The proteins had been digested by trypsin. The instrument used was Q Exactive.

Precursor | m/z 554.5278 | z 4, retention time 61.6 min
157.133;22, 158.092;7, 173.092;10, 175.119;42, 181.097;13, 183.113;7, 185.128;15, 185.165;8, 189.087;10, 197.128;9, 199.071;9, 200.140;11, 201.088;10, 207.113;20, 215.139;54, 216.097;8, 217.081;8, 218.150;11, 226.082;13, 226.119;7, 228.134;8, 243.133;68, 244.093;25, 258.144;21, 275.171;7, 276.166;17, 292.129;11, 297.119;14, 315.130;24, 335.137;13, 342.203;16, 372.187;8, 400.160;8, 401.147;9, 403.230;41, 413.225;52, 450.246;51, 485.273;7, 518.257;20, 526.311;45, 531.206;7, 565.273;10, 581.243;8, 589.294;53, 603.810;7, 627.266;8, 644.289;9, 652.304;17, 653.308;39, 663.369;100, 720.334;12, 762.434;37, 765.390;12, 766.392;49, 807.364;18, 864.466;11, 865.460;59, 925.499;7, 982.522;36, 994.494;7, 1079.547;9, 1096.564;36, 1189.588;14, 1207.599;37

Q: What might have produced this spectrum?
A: DTNEALLAYQNGYVHLHTR
P(correct): 0.99

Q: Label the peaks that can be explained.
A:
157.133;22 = unassigned, 158.092;7 = y_1-NH3, 173.092;10 = unassigned, 175.119;42 = y_1, 181.097;13 = unassigned, 183.113;7 = unassigned, 185.128;15 = unassigned, 185.165;8 = unassigned, 189.087;10 = a_2, 197.128;9 = unassigned, 199.071;9 = b_2-H2O, 200.140;11 = unassigned, 201.088;10 = unassigned, 207.113;20 = unassigned, 215.139;54 = unassigned, 216.097;8 = unassigned, 217.081;8 = b_2, 218.150;11 = unassigned, 226.082;13 = unassigned, 226.119;7 = unassigned, 228.134;8 = unassigned, 243.133;68 = unassigned, 244.093;25 = unassigned, 258.144;21 = unassigned, 275.171;7 = unassigned, 276.166;17 = y_2, 292.129;11 = unassigned, 297.119;14 = NEA-H2O internal, 315.130;24 = NEA internal, 335.137;13 = NGY internal, 342.203;16 = unassigned, 372.187;8 = unassigned, 400.160;8 = unassigned, 401.147;9 = unassigned, 403.230;41 = unassigned, 413.225;52 = y_3, 450.246;51 = unassigned, 485.273;7 = unassigned, 518.257;20 = unassigned, 526.311;45 = y_4, 531.206;7 = b_5, 565.273;10 = unassigned, 581.243;8 = unassigned, 589.294;53 = unassigned, 603.810;7 = y_10-H2O^2, 627.266;8 = b_6-NH3, 644.289;9 = b_6, 652.304;17 = unassigned, 653.308;39 = unassigned, 663.369;100 = y_5, 720.334;12 = unassigned, 762.434;37 = y_6, 765.390;12 = unassigned, 766.392;49 = unassigned, 807.364;18 = unassigned, 864.466;11 = unassigned, 865.460;59 = unassigned, 925.499;7 = y_7, 982.522;36 = y_8, 994.494;7 = unassigned, 1079.547;9 = y_9-NH3, 1096.564;36 = y_9, 1189.588;14 = unassigned, 1207.599;37 = y_10-NH3
Probably co-isolated: SGLNITAAESMADGAQK, 3+, precursor 555.27. Ions: 258.14: b_3, 275.17: y_2, 372.19: b_4, 403.23: y_4, 485.27: b_5, 518.26: y_5, 589.29: y_6, 720.33: y_7, 807.36: y_8